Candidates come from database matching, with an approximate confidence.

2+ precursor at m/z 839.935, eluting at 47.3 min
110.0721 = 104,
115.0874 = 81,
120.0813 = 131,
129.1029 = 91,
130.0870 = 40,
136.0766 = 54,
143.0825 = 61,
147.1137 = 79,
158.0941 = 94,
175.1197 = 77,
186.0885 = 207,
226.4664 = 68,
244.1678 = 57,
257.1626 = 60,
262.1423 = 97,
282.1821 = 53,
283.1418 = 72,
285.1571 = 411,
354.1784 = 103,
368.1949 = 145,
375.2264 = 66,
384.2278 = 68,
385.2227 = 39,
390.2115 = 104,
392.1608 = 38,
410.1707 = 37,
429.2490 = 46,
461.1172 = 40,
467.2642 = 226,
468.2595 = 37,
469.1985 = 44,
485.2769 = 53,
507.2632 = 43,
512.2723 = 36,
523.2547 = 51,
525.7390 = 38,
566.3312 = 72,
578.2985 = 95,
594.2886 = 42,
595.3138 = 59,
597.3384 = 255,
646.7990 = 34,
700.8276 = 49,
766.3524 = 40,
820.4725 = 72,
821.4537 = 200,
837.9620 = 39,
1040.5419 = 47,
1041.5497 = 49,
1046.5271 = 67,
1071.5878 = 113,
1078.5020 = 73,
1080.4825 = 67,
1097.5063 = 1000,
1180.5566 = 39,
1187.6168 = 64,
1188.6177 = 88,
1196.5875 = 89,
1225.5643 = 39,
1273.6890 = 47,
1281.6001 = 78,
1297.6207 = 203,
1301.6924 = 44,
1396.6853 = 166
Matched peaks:
* 136.0766 = immonium Y
* 158.0941 = y1-NH3
* 175.1197 = y1
* 390.2115 = y3
* 485.2769 = y4-H2O
* 578.2985 = y11-NH3^2+
* 1071.5878 = y10
* 1301.6924 = y12
Peptide: LTYETPEGVVSLQSR
Certainty: probable
Mods: none | Formula: C73H119N19O26 | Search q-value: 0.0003

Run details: Digestion was done with trypsin. The peptide ions were fragmented by HCD.